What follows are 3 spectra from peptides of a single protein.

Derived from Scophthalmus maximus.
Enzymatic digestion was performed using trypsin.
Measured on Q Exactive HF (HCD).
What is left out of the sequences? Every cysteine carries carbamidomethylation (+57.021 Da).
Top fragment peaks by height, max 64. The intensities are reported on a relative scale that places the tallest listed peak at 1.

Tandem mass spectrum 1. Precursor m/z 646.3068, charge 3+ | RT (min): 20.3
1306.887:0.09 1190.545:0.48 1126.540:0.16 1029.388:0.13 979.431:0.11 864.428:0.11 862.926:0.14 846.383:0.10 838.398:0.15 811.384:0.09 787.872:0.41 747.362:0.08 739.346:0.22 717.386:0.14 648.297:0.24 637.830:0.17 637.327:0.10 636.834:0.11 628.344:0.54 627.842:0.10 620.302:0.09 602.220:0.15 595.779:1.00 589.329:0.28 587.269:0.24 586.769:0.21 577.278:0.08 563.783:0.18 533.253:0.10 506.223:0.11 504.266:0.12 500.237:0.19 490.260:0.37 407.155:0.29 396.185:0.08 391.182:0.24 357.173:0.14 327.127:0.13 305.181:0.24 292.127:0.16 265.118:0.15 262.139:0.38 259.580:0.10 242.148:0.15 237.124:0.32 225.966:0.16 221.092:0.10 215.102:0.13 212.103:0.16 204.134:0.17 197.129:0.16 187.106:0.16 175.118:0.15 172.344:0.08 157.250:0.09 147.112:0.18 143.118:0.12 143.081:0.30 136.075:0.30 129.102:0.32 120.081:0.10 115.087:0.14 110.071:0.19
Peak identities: y1 +K (147.112) | y2 +G (204.134) | y3 +T (305.181) | y5 +GQ (490.260) | y6 +V (589.329) | y7 +Q (717.386) | y8 +M(+15.99) (864.428) | y11 +PND (1190.545) | y11^2 (595.779) | b2 +AA (143.081) | b3 +V (242.148) | b4 +D (357.173) | b7 +AGY (648.297) | b8 +V (747.362) | y1-18 (129.102) | y2-17 (187.106) | y5-17^2 (237.124) | y11-64 (1126.540) | y11-18^2 (586.769) | y11-17^2 (587.269) | a2 (115.087) | a7 (620.302) | VP internal (197.129) | PN internal (212.103) | VD internal (215.102) | GY internal (221.092) | AGY internal (292.127) | PND internal (327.127) | DAGY internal (407.155) | PNDM(+15.99)Q internal (602.220) | Imm-Y (136.075)
Plausible peptides:
1. AAVDAGYVPNDM(+15.99)QVGQTGK (0.99)

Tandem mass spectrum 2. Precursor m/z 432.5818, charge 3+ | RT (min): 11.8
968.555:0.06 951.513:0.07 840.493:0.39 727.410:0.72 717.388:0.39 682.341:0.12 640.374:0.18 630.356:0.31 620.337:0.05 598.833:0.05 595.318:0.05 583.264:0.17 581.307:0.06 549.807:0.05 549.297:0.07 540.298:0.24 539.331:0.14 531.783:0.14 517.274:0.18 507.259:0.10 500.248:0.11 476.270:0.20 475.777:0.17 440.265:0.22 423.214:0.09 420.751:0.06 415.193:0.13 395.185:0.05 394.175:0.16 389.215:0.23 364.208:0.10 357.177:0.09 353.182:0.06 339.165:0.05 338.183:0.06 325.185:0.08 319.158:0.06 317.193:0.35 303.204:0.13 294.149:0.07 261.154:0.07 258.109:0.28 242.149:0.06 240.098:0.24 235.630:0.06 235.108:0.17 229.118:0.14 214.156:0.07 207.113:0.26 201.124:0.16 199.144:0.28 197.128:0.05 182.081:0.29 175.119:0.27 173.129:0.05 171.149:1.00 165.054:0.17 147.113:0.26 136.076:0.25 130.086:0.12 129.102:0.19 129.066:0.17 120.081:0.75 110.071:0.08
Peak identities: y1 +K (147.113) | y3 +GV (303.204) | y4 +H (440.265) | y5 +V (539.331) | y6 +T (640.374) | y7 +S (727.410) | y7^2 (364.208) | y8 +I (840.493) | y8^2 (420.751) | y9 +Q (968.555) | y10^2 +E (549.297) | y11^2 +V (598.833) | b2 +VV (199.144) | y1-18 (129.102) | y1-17 (130.086) | y9-18^2 (475.777) | y9-17^2 (476.270) | y10-18^2 (540.298) | b10-17^2 (517.274) | a2 (171.149) | IS-28 internal (173.129) | IS internal (201.124) | QI-28 internal (214.156) | VE internal (229.118) | EQ-18 internal (240.098) | QI internal (242.149) | EQ internal (258.109) | TVH internal (338.183) | VEQ-18 internal (339.165) | VEQ internal (357.177) | Imm-H (110.071)
Plausible peptides:
1. VVEQISTVHGVK (0.99)

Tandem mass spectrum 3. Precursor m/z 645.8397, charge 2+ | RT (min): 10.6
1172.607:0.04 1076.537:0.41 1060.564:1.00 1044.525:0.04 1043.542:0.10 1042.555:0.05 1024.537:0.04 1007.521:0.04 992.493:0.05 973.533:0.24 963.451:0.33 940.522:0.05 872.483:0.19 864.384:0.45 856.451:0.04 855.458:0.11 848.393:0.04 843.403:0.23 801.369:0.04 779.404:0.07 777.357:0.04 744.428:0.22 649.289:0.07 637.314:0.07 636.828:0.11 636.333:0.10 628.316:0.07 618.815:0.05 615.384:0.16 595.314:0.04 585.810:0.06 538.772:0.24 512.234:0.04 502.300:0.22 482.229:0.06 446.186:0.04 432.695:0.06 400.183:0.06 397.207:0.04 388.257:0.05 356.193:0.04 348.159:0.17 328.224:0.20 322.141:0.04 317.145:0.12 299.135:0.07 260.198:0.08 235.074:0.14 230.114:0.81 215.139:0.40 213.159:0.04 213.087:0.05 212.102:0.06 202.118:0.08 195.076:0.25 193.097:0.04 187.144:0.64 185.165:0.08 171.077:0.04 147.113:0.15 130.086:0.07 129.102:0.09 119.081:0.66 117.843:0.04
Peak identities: y1 +K (147.113) | y3 +SY (397.207) | y4 +D (512.234) | y5 +H (649.289) | y6 +Q (777.357) | y7 +S (864.384) | y7^2 (432.695) | y8 +V (963.451) | y8^2 (482.229) | y9 +L (1076.537) | y9^2 (538.772) | y10^2 +I (595.314) | b2 +TI (215.139) | b3 +L (328.224) | y1-18 (129.102) | y1-17 (130.086) | a2 (187.144) | precursor-18^2 (636.828)
Plausible peptides:
1. TILVSQHDSYK (0.99)
Probable second peptide in the scan: TQSTQEINQLK/2 at m/z 645.34, with b2 (230.114) | y2 (260.198) | b3 (317.145) | y3 (388.257) | y4 (502.300) | y5 (615.384) | y6 (744.428) | y7 (872.483) | y8 (973.533) | y9 (1060.564)

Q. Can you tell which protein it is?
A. Electron transfer flavoprotein subunit alpha (ETFA, A0A8D3C5G6).

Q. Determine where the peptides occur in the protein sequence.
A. VVEQISTVHGVK (64-75), TILVSQHDSYK (76-86), AAVDAGYVPNDMQVGQTGK (251-269).

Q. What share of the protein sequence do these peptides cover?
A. 13% (42 of 335 residues).